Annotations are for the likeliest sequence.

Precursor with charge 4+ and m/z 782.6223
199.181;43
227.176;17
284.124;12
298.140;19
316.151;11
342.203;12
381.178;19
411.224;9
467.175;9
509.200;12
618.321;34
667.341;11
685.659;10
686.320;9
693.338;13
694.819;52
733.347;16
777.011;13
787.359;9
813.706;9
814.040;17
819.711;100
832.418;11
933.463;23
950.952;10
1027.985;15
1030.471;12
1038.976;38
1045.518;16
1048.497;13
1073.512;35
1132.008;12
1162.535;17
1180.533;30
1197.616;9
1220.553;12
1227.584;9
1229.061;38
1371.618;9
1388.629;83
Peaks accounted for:
- 199.181: a2
- 227.176: b2
- 298.140: int(LDS-18)
- 316.151: int(LDS)
- 342.203: b3
- 381.178: int(EPPG)
- 411.224: b4-18
- 618.321: y5
- 685.659: y19^3
- 694.819: y12^2
- 733.347: y6
- 787.359: y22^3
- 819.711: y23^3
- 832.418: y7
- 933.463: y8
- 950.952: y17^2
- 1027.985: y19^2
- 1030.471: y9-18
- 1045.518: a10
- 1048.497: y9
- 1073.512: b10
- 1132.008: y21^2
- 1162.535: y10
- 1180.533: y22^2
- 1220.553: y23-17^2
- 1227.584: b12
- 1229.061: y23^2
- 1388.629: y12
ID: LLDSLEPPGEPGPSTNIPENDTVDGREEK plus a sodium ion in place of a proton (+21.982 Da), site not determined
Estimated confidence: 0.90
Runners-up: none in contention
Taxon: Homo sapiens | Precursor neutral mass: 3126.460 Da

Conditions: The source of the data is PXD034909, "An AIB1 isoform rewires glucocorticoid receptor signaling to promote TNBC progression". Sampled organism(s): Homo sapiens. The sample: strain: HEK-293T; material: cells; genotype: transient overexpression of murine AIB1 exon 5 skipped isoform (AIB1∆5); time: 24 h after transfection; treatment: pull-down with anti-AIB1 antibody; extract: AIB1 immunoprecipitate. Digestion was done with trypsin. The mass spectrometer used was Orbitrap Fusion Lumos, with HCD as the fragmentation method.